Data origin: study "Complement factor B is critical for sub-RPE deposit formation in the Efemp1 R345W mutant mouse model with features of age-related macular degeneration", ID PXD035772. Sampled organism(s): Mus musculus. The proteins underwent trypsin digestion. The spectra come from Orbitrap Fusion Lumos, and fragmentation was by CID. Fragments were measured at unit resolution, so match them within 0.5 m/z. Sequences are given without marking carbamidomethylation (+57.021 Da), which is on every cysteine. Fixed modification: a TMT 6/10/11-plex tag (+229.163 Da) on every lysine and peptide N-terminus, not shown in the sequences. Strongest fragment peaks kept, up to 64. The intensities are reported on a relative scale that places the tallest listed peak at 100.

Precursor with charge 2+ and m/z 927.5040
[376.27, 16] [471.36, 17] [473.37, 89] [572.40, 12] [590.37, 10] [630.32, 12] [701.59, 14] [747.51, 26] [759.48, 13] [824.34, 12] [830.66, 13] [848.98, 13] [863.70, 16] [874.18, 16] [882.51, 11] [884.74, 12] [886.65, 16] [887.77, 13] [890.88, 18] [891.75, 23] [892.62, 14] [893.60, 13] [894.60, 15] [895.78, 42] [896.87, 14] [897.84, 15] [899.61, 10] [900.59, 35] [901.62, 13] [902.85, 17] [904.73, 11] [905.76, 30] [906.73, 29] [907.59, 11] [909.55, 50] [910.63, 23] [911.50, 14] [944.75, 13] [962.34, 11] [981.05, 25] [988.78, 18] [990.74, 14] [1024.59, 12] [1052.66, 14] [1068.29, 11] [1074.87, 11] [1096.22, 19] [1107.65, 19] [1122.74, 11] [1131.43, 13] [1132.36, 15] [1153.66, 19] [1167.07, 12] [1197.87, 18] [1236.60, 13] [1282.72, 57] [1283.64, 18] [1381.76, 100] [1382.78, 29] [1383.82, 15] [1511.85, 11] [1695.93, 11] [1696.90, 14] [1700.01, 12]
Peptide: LQFEYNEEVPK (confidence 99%)
Mods: only the fixed ones; Elemental formula: C80[13C]8H134N16[15N]2O25; Calculated monoisotopic mass: 1852.9977 Da; Share of listed intensity explained: 39%; Bond coverage: 10 of 10; From protein: 1-phosphatidylinositol 4,5-bisphosphate phosphodiesterase epsilon-1 (Plce1, Q8K4S1); Protein positions: 1596-1606; Taxon: Mus musculus
Labelled peaks: 376.27 (y1), 471.36 (b2), 473.37 (y2), 572.40 (y3), 590.37 (a3), 701.59 (y4), 747.51 (b4), 830.66 (y5), 944.75 (y6), 1024.59 (b6), 1107.65 (y7), 1153.66 (b7), 1236.60 (y8), 1282.72 (b8), 1283.64 (b8 isotope), 1381.76 (b9), 1382.78 (b9 isotope), 1511.85 (y10)